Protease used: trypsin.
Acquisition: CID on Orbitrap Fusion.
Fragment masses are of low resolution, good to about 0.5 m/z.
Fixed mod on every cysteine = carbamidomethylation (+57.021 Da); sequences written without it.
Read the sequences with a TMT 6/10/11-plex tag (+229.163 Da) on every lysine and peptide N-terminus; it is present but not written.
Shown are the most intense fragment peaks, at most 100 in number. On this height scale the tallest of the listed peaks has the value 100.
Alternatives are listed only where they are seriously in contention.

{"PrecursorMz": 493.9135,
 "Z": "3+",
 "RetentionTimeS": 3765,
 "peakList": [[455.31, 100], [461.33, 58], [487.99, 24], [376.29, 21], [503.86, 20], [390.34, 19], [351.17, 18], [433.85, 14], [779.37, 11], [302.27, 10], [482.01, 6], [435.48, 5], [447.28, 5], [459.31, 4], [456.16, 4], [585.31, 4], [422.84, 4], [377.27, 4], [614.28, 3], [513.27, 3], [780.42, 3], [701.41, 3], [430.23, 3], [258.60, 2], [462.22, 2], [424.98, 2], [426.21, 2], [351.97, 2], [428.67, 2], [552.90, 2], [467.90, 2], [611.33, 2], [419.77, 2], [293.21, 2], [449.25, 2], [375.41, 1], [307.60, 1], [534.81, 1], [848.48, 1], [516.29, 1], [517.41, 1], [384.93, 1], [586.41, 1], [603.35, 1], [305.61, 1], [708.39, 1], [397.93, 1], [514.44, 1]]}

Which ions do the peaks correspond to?
y3-H3PO4++: 258.60
y4-H3PO4++: 302.27
y4++: 351.17
y1: 376.29
y1 isotope: 377.27
b5++: 390.34
b6++: 433.85
y6++: 435.48
y2: 447.28
p-H3PO4+++: 461.33
p-H2O+++: 487.99
b8-H3PO4++: 503.86
b3-H3PO4: 513.27
b3-H3PO4 isotope: 514.44
y3-H3PO4: 516.29
y4-H3PO4: 603.35
y3: 614.28
y4: 701.41
b5: 779.37
b5 isotope: 780.42

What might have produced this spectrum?
TVT[+79.9663]PASS[+79.9663]AK
Confidence: good
Could also be: T[+79.9663]VTPASS[+79.9663]AK (speculative)
These differ only in where the modification sits.

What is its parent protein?
Dihydropyrimidinase-related protein 2 (Dpysl2, O08553), residues 512 to 520.